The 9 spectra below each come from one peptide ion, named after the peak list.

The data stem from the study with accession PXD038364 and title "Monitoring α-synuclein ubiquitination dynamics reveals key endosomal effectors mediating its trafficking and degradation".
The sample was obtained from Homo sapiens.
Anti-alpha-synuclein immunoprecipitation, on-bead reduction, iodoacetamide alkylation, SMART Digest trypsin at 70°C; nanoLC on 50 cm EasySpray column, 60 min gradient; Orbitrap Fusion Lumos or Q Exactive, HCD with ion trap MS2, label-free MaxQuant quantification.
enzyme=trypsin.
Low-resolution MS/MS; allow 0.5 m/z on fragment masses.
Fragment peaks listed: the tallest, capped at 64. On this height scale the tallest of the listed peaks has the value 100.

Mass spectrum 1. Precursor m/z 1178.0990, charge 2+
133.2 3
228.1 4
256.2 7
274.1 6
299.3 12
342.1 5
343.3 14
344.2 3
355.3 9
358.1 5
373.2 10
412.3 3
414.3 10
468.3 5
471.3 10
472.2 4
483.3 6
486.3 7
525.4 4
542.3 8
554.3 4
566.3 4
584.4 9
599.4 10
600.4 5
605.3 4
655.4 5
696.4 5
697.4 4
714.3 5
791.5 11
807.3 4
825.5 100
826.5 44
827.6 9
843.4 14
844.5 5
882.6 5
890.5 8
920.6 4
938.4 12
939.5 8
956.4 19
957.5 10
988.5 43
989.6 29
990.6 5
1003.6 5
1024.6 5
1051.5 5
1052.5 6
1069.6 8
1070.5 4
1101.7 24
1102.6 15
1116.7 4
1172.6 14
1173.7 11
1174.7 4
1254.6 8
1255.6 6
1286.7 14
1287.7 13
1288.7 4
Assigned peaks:
343.3  y3
414.3  y4
542.3  y5
599.4  y6
825.5  y8
988.5  y9
1101.7  y10
1172.6  y11
1286.7  y12
274.1  b3
373.2  b4
486.3  b5
714.3  b6
843.4  b7
956.4  b8
1069.6  b9
1254.6  b11
228.1  y2-H2O
525.4  y5-NH3
256.2  b3-H2O
355.3  b4-H2O
468.3  b5-H2O
696.4  b6-H2O
938.4  b8-H2O
1051.5  b9-H2O
1052.5  b9-NH3
600.4  y6+i
826.5  y8+i
844.5  b7+i
939.5  b8-H2O+i
957.5  b8+i
989.6  y9+i
1070.5  b9+i
1102.6  y10+i
1173.7  y11+i
1255.6  b11+i
1287.7  y12+i
Peptide call: DGTVLC[+125.0477]ELINALYPEGQAPVK - fairly confident
Source protein: Transgelin-2 (TAGLN2, P37802)

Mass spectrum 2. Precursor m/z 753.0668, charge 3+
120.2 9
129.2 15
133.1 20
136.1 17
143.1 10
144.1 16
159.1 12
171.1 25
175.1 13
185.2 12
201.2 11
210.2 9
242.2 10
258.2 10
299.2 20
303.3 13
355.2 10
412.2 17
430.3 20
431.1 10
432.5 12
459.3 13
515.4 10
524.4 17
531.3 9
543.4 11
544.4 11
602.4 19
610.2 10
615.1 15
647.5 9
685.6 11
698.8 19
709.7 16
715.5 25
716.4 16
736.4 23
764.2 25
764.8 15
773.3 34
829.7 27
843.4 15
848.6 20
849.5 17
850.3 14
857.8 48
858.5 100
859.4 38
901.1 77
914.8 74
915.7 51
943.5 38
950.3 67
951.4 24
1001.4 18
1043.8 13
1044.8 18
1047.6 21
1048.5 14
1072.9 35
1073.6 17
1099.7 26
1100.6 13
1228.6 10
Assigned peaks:
175.1  y1
303.3  y2
531.3  y4
602.4  y5
715.5  y6
943.5  y7
1099.7  y9
1228.6  y10
615.1  y10^2
773.3  y13^2
829.7  y14^2
857.8  y15^2
914.8  y16^2
950.3  y17^2
1072.9  y20^2
171.1  b2
258.2  b3
430.3  b5
543.4  b6
412.2  b5-H2O
515.4  b11^2 or a6
1100.6  y9+i
Peptide call: LGSTAIGIQTSEGVC[+125.0477]LAVEKR - fairly confident
Source protein: Proteasome subunit alpha type-5 (PSMA5, P28066)

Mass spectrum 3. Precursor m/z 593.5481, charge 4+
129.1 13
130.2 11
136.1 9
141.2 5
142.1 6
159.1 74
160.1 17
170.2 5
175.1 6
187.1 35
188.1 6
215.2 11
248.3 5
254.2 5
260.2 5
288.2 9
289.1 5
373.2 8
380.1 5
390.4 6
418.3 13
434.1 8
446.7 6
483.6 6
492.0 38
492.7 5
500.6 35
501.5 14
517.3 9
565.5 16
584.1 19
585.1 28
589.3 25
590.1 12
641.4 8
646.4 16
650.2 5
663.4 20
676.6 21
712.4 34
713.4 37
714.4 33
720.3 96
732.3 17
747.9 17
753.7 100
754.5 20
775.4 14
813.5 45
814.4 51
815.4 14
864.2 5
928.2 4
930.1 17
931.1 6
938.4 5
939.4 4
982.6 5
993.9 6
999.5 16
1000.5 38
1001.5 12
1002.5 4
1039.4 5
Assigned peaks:
175.1  y1
418.3  y3
517.3  y4
646.4  y5
775.4  y6
938.4  y7
584.1  y8^2
676.6  y10^2
930.1  y14^2
993.9  y15^2
753.7  y18^3
215.2  b2
650.2  b6
390.4  b7^2
446.7  b8^2
928.2  b15^2
254.2  b3-H2O
187.1  a2
589.3  precursor-H2O^4
136.1  imm(Y)
Peptide call: LTGIKHELQANC[+125.0477]YEEVKDR - fairly confident
Source protein: Cofilin-1 (CFL1, P23528)

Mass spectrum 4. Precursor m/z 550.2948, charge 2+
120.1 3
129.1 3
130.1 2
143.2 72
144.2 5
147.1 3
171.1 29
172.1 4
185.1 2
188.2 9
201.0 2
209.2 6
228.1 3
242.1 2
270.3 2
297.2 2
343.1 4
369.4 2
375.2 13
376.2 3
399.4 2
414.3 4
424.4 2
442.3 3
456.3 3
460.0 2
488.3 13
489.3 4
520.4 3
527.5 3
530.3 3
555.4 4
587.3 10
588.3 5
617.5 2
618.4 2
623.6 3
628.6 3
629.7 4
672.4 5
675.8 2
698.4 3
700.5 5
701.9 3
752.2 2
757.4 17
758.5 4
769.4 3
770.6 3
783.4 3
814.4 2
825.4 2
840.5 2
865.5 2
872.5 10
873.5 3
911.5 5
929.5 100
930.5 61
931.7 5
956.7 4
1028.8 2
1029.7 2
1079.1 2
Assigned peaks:
147.1  y1
375.2  y2
488.3  y3
587.3  y4
700.5  y5
757.4  y6
872.5  y7
929.5  y8
171.1  b2
228.1  b3
343.1  b4
129.1  y1-H2O
911.5  y8-H2O
143.2  a2
376.2  y2+i
489.3  y3+i
588.3  y4+i
758.5  y6+i
873.5  y7+i
930.5  y8+i
Peptide call: AVGDGIVLC[+125.0477]K - fairly confident

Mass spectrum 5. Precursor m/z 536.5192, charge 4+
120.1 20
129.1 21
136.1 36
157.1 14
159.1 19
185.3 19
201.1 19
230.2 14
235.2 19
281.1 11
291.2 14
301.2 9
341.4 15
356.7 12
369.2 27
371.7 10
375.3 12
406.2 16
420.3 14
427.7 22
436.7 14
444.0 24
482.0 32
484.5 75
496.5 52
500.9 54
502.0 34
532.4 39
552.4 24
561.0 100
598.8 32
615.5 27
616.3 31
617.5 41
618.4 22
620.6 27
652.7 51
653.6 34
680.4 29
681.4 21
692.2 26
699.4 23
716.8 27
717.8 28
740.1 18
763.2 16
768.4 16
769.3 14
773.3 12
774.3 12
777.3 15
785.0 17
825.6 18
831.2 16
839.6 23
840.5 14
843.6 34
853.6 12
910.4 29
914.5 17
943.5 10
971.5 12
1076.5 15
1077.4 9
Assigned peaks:
291.2  y4^2
825.6  y6
482.0  y7^2
561.0  y9^2
617.5  y10^2
652.7  y11^2
716.8  y13^2
129.1  b2^2
768.4  b6
420.3  b7^2
910.4  b8
157.1  y1-H2O
831.2  y14^2 or b15-NH3^2
839.6  b15^2 or b7
136.1  imm(Y)
Peptide call: KQLLC[+125.0477]GAAIGTHEDDKYR - fairly confident
Source protein: Inosine-5'-monophosphate dehydrogenase 2 (IMPDH2, P12268)

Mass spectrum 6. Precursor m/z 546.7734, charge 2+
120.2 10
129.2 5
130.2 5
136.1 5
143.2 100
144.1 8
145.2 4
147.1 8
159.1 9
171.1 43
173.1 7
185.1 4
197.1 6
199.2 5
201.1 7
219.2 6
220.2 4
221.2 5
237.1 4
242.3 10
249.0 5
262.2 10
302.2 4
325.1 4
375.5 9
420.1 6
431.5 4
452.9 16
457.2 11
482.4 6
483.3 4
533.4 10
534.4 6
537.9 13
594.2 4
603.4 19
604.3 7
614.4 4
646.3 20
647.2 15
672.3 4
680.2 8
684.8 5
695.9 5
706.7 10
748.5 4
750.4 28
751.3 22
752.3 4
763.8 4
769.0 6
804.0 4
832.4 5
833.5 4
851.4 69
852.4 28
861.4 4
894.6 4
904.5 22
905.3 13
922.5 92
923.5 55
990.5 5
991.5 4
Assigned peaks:
147.1  y1
262.2  y2
603.4  y4
302.2  y4^2
750.4  y5
851.4  y6
922.5  y7
171.1  b2
242.3  b3
129.2  y1-H2O
130.2  y1-NH3
904.5  y7-H2O
452.9  y7-H2O^2
143.2  a2
537.9  precursor-H2O^2
120.2  imm(F)
604.3  y4+i
852.4  y6+i
905.3  y7-H2O+i
923.5  y7+i
Peptide call: GLATFC[+125.0477]LDK - fairly confident

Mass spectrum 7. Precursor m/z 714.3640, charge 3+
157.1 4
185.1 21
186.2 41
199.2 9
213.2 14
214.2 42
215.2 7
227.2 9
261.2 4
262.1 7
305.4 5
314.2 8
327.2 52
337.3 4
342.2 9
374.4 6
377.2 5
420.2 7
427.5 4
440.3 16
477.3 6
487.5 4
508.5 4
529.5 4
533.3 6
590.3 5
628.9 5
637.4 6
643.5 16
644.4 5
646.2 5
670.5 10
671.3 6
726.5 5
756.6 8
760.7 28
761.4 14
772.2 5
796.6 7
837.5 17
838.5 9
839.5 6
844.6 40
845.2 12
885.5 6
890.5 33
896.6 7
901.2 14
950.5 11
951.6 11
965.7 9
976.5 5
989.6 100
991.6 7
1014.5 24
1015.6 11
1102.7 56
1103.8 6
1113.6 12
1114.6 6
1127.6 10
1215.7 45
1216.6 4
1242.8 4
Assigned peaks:
261.2  y2
374.4  y3
487.5  y4
643.5  y6
756.6  y7
186.2  b2
529.5  b5
1014.5  b8
1127.6  b9
644.4  y6+i
1015.6  b8+i
Peptide call: KGDEVQC[+125.0477]EIEELGVIINK - fairly confident

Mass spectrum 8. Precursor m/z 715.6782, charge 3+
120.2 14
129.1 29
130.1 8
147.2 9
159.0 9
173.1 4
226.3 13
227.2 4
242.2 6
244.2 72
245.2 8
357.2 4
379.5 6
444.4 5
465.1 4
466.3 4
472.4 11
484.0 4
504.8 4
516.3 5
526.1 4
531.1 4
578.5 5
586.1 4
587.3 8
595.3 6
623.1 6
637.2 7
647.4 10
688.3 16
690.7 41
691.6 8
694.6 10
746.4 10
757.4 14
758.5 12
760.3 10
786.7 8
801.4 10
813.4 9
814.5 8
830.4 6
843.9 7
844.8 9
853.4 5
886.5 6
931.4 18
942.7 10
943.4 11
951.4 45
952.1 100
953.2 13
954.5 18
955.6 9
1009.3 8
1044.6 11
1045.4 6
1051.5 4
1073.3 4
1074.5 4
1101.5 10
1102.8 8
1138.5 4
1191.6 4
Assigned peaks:
147.2  y1
244.2  y2
830.4  y6
931.4  y7
466.3  y7^2
1044.6  y8
1191.6  y9
1009.3  y16^2
242.2  b2
853.4  b7
954.5  b8
1101.5  b9
951.4  b15^2
129.1  y1-H2O
226.3  y2-H2O
813.4  y6-NH3
688.3  b6-H2O
942.7  b15-H2O^2
120.2  imm(F)
955.6  b8+i
1045.4  y8+i
Peptide call: KIGDEYFTFITDC[+125.0477]KDPK - fairly confident
Source protein: T-complex protein 1 subunit gamma (CCT3, P49368)

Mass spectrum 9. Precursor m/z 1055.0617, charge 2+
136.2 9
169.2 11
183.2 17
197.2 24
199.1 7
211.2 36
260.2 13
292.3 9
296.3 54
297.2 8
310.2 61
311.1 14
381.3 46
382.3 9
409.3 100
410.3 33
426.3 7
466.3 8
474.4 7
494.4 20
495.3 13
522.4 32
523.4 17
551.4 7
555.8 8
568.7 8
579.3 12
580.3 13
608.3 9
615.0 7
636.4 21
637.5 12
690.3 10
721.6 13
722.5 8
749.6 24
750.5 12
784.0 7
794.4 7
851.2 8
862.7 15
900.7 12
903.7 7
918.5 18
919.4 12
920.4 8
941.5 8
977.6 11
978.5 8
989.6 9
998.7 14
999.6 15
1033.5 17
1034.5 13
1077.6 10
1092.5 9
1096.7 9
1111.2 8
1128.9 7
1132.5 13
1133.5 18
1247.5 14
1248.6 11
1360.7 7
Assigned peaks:
260.2  y2
474.4  y4
690.3  y6
918.5  y7
1033.5  y8
1132.5  y9
1247.5  y10
1360.7  y11
794.4  y14^2
851.2  y15^2
900.7  y16^2
998.7  y18^2
211.2  b2
310.2  b3
409.3  b4
522.4  b5
579.3  b6
636.4  b7
749.6  b8
862.7  b9
977.6  b10
989.6  y18-H2O^2
292.3  b3-H2O
183.2  a2
381.3  a4
494.4  a5
551.4  a6
721.6  a8
410.3  b4+i
637.5  b7+i
750.5  b8+i
919.4  y7+i
978.5  b10+i
1034.5  y8+i
1248.6  y10+i
Peptide call: LPVVIGGLLDVDC[+125.0477]SEDVIK - fairly confident
Source protein: Clathrin heavy chain 1 (CLTC, Q00610)